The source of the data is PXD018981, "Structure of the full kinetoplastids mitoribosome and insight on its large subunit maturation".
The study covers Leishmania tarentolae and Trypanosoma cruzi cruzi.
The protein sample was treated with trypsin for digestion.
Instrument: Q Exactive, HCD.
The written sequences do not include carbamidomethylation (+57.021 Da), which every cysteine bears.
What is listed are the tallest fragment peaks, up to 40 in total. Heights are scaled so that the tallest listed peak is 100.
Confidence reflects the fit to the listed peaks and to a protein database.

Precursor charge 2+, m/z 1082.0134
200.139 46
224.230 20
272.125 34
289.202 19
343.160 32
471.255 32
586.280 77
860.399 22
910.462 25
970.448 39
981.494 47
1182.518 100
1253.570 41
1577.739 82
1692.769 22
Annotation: 970.448 y10; 1182.518 y12; 1253.570 y13; 1577.739 y16; 1692.769 y17; 272.125 b3; 343.160 b4; 471.255 b5; 586.280 b6; 910.462 b9; 981.494 b10; 200.139 internal-AK
Shortlist:
1) DGVAKDPNIAPN[Deamidated]GDFATSSASK, high
Calculated monoisotopic mass: 2162.0128 Da
Bond coverage: 7 of 21
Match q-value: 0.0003
Protein match: [acyl-carrier-protein] S-malonyltransferase (LtaPh_3535100, A0A640KTC9)
Taxon: Leishmania tarentolae
Precursor neutral mass: 2162.012 Da
Residues the ladder does not order: D1-V3, P7-I9, P11-N12, G13-K22